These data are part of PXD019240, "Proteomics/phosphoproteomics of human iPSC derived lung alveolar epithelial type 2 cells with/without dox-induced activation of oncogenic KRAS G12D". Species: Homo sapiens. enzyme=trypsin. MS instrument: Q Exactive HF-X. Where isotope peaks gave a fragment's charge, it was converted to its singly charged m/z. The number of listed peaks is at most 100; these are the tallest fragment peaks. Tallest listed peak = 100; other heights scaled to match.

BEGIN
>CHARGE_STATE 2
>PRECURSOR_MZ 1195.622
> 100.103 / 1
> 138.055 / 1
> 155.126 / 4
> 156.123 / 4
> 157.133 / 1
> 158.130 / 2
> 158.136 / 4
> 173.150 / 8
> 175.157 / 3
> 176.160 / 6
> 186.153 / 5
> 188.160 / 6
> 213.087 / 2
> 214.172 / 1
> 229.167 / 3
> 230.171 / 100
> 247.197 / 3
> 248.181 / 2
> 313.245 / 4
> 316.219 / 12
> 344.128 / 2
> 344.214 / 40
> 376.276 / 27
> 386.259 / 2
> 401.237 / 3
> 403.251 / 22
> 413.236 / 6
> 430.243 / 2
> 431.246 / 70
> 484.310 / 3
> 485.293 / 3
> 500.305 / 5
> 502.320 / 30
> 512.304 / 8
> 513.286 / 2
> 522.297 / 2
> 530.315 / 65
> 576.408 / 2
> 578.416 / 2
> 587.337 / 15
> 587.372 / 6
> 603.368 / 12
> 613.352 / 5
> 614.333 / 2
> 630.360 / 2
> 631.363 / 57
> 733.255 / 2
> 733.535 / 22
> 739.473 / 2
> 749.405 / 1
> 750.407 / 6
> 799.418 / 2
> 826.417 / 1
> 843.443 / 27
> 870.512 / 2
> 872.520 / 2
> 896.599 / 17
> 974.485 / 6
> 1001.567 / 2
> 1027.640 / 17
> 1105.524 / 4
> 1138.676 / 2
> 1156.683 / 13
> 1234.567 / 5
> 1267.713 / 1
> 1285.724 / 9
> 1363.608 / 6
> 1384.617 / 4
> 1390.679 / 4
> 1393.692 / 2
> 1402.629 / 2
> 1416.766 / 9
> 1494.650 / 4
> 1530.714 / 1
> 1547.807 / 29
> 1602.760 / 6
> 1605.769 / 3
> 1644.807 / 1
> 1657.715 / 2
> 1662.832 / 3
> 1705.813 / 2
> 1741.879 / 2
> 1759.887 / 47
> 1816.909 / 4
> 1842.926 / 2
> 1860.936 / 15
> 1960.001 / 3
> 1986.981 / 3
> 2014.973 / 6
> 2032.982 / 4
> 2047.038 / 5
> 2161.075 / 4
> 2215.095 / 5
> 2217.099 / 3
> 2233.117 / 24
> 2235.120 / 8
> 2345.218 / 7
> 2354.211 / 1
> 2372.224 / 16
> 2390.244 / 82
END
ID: [TMT6plex]-NSVTPDMMEEMYK[TMT6plex]K[TMT6plex]
Match probability: 0.99
Modified residues: a TMT 6/10/11-plex tag on the N-terminus, a TMT 6/10/11-plex tag on K13 and a TMT 6/10/11-plex tag on K14; Monoisotopic mass: 2389.2300 Da; Bonds covered: 13 of 13
Peaks accounted for: {"213.087": "int. PD", "230.171": "whole tag", "316.219": "a1", "344.128": "int. PDM", "344.214": "b1", "376.276": "y1", "403.251": "a2", "413.236": "b2-H2O", "431.246": "b2", "502.320": "a3", "512.304": "b3-H2O", "513.286": "b3-NH3", "530.315": "b3", "603.368": "a4", "613.352": "b4-H2O", "614.333": "b4-NH3", "631.363": "b4", "733.255": "int. PDMMEE", "733.535": "y2", "826.417": "b6-NH3", "843.443": "b6", "896.599": "y3", "974.485": "b7", "1027.640": "y4", "1105.524": "b8", "1138.676": "y5-H2O", "1156.683": "y5", "1234.567": "b9", "1267.713": "y6-H2O", "1285.724": "y6", "1363.608": "b10", "1416.766": "y7", "1494.650": "b11", "1547.807": "y8", "1657.715": "b12", "1662.832": "y9", "1741.879": "y10-H2O", "1759.887": "y10", "1842.926": "y11-H2O", "1860.936": "y11", "1960.001": "y12", "1986.981": "a13", "2014.973": "b13", "2047.038": "y13", "2390.244": "parent"}